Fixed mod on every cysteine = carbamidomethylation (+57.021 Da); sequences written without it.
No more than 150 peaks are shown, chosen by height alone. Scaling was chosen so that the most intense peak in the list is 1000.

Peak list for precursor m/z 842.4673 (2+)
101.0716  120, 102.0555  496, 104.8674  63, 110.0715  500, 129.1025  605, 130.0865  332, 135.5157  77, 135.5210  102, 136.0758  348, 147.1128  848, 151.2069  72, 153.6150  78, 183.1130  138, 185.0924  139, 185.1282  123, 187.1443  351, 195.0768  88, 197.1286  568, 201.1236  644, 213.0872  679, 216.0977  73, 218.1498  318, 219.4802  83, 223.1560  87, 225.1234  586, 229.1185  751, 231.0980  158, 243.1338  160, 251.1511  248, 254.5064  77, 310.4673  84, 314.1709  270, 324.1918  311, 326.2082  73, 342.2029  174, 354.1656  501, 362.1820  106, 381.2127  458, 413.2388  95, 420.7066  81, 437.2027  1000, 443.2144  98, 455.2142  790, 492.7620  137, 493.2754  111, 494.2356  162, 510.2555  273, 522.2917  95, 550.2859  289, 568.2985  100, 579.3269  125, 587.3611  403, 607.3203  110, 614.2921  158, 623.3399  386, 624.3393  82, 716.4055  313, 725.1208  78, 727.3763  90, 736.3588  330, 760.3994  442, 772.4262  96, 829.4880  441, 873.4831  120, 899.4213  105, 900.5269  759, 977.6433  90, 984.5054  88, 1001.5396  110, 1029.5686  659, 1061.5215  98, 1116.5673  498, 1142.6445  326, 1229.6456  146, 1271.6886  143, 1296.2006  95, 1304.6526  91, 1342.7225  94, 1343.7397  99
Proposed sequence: EVLAELEALEGRVQK
P(correct): 0.99
Close rivals: none close
Elemental formula: C73H126N20O25
Source protein: Phosphoenolpyruvate carboxykinase [GTP], mitochondrial (Pck2, Q8BH04)
Protein positions: 625-639
Taxon: Mus musculus
Precursor neutral mass: 1682.920 Da
Order taken from the database: E1-V2, G11-Q14
Identified fragments: 147.1128 (y1), 587.3611 (y5), 716.4055 (y6), 829.4880 (y7), 900.5269 (y8), 1029.5686 (y9), 1142.6445 (y10), 1271.6886 (y11), 1342.7225 (y12), 229.1185 (b2), 342.2029 (b3), 413.2388 (b4), 129.1025 (y1-H2O), 130.0865 (y1-NH3), 324.1918 (b3-H2O), 102.0555 (a1), 201.1236 (a2), 314.1709 (int(LAE)), 443.2144 (int(AELE)), 101.0716 (imm. Q)

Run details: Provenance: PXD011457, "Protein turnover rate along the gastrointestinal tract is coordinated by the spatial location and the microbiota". This sample is of Mus musculus origin. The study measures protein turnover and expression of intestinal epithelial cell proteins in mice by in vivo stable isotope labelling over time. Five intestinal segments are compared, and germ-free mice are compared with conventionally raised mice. Sample details: fraction: SAX fraction pH 3. Protease for the digest: trypsin. Frag. method: HCD.